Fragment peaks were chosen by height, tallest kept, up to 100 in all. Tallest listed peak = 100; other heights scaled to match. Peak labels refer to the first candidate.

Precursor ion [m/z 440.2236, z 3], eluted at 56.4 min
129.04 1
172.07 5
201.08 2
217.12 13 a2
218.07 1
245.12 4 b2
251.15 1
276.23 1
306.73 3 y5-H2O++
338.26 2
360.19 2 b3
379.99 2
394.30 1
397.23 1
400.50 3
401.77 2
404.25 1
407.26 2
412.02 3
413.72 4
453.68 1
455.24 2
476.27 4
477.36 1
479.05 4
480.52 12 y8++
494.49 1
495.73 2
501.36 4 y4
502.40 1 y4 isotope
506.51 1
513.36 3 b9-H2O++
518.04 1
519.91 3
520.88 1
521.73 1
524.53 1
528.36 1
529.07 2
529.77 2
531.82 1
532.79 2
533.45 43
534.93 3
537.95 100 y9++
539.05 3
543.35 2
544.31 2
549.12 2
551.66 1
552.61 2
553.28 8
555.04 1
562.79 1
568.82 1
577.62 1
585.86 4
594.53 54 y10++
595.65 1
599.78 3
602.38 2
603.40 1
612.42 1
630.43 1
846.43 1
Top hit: MLDLSEEPKKE
Reliability: 0.99
PTMs: none
Molecular formula: C56H95N13O21S
Cleavages seen: 4 of 10
Taxon: Schizosaccharomyces pombe
Precursor neutral mass: 1317.649 Da
Specificity: one end was not made by the enzyme

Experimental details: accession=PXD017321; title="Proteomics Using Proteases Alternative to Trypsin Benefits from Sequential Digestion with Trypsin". The sample comes from Schizosaccharomyces pombe OY26. Conditions of this sample: strain: oy26; material: whole cell lysate; extract: in-gel digest with GluC. Protease used: Glu-C. MS instrument: LTQ Orbitrap Elite | fragmentation: CID. Fragment m/z values are accurate only to about 0.5.